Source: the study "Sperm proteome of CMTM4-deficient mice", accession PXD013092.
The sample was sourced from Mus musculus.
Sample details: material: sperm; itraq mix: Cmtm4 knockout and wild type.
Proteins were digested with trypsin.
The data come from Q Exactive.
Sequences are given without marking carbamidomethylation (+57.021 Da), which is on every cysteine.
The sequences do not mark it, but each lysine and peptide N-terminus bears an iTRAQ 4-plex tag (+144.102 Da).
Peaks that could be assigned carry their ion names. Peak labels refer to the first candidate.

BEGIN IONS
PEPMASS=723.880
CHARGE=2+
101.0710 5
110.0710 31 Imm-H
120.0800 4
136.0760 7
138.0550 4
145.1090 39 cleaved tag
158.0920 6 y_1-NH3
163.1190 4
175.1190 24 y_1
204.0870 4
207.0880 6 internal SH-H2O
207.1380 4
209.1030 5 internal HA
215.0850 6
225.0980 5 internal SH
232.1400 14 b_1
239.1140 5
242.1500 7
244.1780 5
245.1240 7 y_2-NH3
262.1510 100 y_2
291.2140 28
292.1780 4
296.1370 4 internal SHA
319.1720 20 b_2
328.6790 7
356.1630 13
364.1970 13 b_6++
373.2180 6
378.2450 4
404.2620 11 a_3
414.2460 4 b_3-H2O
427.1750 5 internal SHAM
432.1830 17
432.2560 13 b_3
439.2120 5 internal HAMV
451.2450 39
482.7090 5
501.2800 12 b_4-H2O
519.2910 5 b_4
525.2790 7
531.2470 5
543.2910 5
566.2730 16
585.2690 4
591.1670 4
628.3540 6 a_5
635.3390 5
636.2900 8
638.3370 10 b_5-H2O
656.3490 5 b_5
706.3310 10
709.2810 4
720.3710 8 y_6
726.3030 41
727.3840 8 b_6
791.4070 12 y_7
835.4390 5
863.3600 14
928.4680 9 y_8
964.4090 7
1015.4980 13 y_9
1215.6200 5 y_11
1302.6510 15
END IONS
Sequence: SSLSHAMVIDSR
Conf.: almost certain
Chemical formula: C57[13C]3H103N18[15N]O20S
Share of listed intensity explained: 55%
Protein: Sorting and assembly machinery component 50 homolog (Samm50, Q8BGH2)
Location: 256-267
Stretches of unproven order: M7-D10